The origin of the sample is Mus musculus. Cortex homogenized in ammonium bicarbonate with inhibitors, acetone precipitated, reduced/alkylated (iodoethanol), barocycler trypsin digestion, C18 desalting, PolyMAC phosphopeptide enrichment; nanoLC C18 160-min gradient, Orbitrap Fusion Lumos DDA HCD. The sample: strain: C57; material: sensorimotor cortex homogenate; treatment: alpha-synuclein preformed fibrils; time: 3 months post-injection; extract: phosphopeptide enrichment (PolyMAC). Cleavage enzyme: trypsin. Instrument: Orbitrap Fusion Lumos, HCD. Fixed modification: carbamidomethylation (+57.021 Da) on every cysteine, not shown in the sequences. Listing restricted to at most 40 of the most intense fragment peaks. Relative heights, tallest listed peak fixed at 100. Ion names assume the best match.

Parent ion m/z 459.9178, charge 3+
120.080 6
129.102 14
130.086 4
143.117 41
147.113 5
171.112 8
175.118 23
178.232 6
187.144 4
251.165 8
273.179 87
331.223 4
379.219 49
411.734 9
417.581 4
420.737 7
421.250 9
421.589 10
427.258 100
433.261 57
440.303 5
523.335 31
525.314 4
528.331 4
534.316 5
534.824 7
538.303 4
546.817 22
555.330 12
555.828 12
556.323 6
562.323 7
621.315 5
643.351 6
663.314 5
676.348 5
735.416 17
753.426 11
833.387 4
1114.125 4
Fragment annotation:
ion	m/z
y_1	175.118
y_2	331.223
y_4²⁺	273.179
y_6²⁺	379.219
b_2	171.112
b_4	440.303
b_5	621.315
b_7	833.387
y_4-NH3	528.331
y_5-NH3	643.351
y_7-H3PO4²⁺	420.737
y_9-H3PO4²⁺	555.330
b_5-H3PO4	523.335
b_7-H3PO4	735.416
a_2	143.117
p-H3PO4³⁺	427.258
y_9-H3PO4²⁺ 13C	555.828
Likeliest peptide: GILRT(ph)PDTIRR
Est. probability: 99%
PTMs: phosphorylation on T5
Chemical formula: C55H101N20O19P
Matched intensity: 66%
Order not fixed by the main ion series: G1-I2, L3-R4, P6-D7, T8-I9